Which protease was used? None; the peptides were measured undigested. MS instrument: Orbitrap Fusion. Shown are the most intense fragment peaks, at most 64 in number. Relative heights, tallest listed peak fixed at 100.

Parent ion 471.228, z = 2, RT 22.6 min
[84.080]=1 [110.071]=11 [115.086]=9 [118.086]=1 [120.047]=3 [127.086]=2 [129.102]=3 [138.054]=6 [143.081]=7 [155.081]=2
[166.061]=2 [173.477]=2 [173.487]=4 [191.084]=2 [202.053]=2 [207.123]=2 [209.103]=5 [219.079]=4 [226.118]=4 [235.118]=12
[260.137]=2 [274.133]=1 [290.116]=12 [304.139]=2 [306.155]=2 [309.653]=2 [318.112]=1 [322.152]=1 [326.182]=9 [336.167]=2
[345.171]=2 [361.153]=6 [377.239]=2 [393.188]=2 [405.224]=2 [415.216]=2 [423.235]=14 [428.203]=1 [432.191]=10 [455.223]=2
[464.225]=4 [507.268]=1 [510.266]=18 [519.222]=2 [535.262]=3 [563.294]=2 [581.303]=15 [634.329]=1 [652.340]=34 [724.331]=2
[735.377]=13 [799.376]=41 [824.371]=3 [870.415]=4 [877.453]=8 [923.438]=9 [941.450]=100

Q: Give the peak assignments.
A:
mz,ion
118.086,y(1) +V
326.182,y(3) +HA
423.235,y(4) +P
510.266,y(5) +S
581.303,y(6) +A
652.340,y(7) +A
799.376,y(8) +M[+15.9949]
870.415,y(9) +A
143.081,b(2) +AA
290.116,b(3) +M[+15.9949]
361.153,b(4) +A
432.191,b(5) +A
519.222,b(6) +S
824.371,b(9) +PHA
405.224,y(4)-H2O
563.294,y(6)-H2O
634.329,y(7)-H2O
735.377,y(8)-CH4SO
226.118,b(3)-CH4SO
455.223,b(6)-CH4SO
115.086,a(2)
941.450,prec
191.084,int AM[+15.9949]-CO
207.123,int PH-CO
209.103,int HA
219.079,int AM[+15.9949]
235.118,int PH
304.139,int SPH-H2O
306.155,int PHA
322.152,int SPH
393.188,int ASPH
110.071,imm(H)

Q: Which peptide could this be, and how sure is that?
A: AAM[+15.9949]AASPHAV 0.99

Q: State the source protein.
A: Heterogeneous nuclear ribonucleoprotein A0 (HNRNPA0, Q13151), residues 63 to 72.

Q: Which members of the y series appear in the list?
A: y1, y3, y4, y5, y6, y7, y8 and y9.

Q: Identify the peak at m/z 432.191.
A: m/z 432.191 is labelled b(5), which refers to the first 5 residues (AAMAA), charge 1+.

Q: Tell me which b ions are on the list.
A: b2, b3, b4, b5, b6 and b9.